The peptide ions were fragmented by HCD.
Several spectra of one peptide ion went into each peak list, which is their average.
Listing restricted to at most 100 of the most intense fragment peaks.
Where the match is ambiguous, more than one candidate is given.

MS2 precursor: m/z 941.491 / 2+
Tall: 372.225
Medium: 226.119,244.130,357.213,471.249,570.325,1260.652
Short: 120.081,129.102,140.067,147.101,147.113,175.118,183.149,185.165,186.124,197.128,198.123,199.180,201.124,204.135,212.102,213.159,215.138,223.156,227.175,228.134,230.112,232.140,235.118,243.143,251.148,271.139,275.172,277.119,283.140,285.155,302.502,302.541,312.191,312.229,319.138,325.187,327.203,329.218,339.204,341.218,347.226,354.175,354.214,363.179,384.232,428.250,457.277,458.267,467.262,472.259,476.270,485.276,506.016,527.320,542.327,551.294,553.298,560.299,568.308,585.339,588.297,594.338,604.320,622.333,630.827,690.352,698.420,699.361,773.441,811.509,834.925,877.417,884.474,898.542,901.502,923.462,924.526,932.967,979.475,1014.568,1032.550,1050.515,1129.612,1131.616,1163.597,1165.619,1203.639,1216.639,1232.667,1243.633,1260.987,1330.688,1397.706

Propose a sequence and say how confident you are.
AAQTLHPIAGQGFNLGMR
Match confidence: secure
Next best: none in contention

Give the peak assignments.
120.081 immonium F; 175.118 y1; 243.143 a3; 271.139 b3; 285.155 int NLG; 319.138 int GFN; 339.204 int PIAG; 354.175 b4-18; 363.179 y3; 457.277 a5; 467.262 b5-18; 472.259 b10-17^2+; 476.270 y4; 485.276 b5; 594.338 a6; 604.320 b6-18; 622.333 b6; 630.827 y12^2+; 699.361 y13^2+; 932.967 precursor-17^2+; 979.475 y9; 1050.515 y10; 1163.597 y11; 1243.633 y12-17; 1260.652 y12; 1397.706 y13

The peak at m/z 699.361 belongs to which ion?
Ion y13^2+ is the peak at m/z 699.361: the last 13 residues (HPIAGQGFNLGMR), charge 2+.

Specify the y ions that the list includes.
y1, y3, y4, y9, y10, y11, y12 and y13.

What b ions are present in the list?
b3, b5 and b6.

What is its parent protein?
2-octaprenyl-6-methoxyphenol hydroxylase (ubiH, P25534), residues 287 to 304.